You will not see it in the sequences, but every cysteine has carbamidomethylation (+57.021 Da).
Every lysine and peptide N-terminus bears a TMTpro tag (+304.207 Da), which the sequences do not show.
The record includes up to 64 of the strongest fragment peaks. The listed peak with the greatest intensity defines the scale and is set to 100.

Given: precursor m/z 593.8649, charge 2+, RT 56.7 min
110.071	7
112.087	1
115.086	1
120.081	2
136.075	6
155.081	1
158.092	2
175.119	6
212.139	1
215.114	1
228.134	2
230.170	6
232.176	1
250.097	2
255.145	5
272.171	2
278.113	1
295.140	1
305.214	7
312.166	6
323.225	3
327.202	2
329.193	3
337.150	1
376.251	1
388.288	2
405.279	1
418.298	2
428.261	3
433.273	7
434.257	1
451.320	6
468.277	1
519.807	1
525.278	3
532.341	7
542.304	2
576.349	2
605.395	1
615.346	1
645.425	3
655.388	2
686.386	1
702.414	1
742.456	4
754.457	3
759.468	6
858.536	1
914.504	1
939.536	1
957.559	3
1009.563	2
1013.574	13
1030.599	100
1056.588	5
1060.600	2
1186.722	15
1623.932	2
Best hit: QVLNVGPR
Match probability: 0.99
Modifications: only the fixed ones | Mass error: -0.2 ppm | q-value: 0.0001
Peak labels:
110.071	7 n/a
112.087	1 Imm-R-17
115.086	1 n/a
120.081	2 n/a
136.075	6 n/a
155.081	1 n/a
158.092	2 y1-17
175.119	6 y1
212.139	1 n/a
215.114	1 n/a
228.134	2 n/a
230.170	6 n/a
232.176	1 n/a
250.097	2 n/a
255.145	5 y2-17
272.171	2 y2
278.113	1 n/a
295.140	1 n/a
305.214	7 whole tag
312.166	6 y3-17
323.225	3 n/a
327.202	2 internal VLN
329.193	3 y3
337.150	1 n/a
376.251	1 n/a
388.288	2 n/a
405.279	1 a1
418.298	2 n/a
428.261	3 y4
433.273	7 b1
434.257	1 n/a
451.320	6 n/a
468.277	1 n/a
519.807	1 n/a
525.278	3 y5-17
532.341	7 b2
542.304	2 y5
576.349	2 n/a
605.395	1 n/a
615.346	1 n/a
645.425	3 b3
655.388	2 y6
686.386	1 n/a
702.414	1 n/a
742.456	4 n/a
754.457	3 y7
759.468	6 b4
858.536	1 b5
914.504	1 n/a
939.536	1 n/a
957.559	3 n/a
1009.563	2 n/a
1013.574	13 n/a
1030.599	100 n/a
1056.588	5 n/a
1060.600	2 n/a
1186.722	15 p
1623.932	2 n/a

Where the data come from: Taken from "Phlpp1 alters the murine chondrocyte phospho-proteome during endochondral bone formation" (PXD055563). Biological source: Mus musculus. Digestion: trypsin. Source instrument: Orbitrap Fusion Lumos.